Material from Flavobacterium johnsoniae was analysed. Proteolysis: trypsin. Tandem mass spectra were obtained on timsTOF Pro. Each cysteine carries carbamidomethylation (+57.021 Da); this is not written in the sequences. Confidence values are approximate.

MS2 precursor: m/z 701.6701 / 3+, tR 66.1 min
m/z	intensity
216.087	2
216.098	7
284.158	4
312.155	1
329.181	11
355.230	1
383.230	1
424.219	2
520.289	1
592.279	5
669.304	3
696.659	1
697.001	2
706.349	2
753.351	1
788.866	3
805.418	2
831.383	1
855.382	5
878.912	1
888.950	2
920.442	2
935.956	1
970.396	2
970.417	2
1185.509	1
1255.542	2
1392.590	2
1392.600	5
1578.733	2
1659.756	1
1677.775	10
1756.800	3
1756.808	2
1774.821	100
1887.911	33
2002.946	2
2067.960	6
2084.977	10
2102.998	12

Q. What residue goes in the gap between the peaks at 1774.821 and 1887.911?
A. They sit 113.090 apart, and that matches leucine or isoleucine (L/I) (residue mass 113.084).

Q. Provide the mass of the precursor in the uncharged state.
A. 2101.988 Da, obtained as 3 × (m/z − 1.00728).

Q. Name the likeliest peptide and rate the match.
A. TNLPTAIHADVDWNMYNK - 99%

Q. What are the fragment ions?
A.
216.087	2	unknown
216.098	7	b2
284.158	4	unknown
312.155	1	b3-17
329.181	11	b3
355.230	1	unknown
383.230	1	internal LPTA
424.219	2	y3
520.289	1	internal PTAIH
592.279	5	y15^3+
669.304	3	y5
696.659	1	unknown
697.001	2	unknown
706.349	2	unknown
753.351	1	y12^2+
788.866	3	y13^2+
805.418	2	unknown
831.383	1	b15-18^2+
855.382	5	y6
878.912	1	y15-18^2+
888.950	2	unknown
920.442	2	unknown
935.956	1	unknown
970.396	2	unknown
970.417	2	y7
1185.509	1	unknown
1255.542	2	y10
1392.590	2	unknown
1392.600	5	y11
1578.733	2	unknown
1659.756	1	y14-18
1677.775	10	y14
1756.800	3	unknown
1756.808	2	y15-18
1774.821	100	y15
1887.911	33	y16
2002.946	2	unknown
2067.960	6	unknown
2084.977	10	unknown
2102.998	12	precursor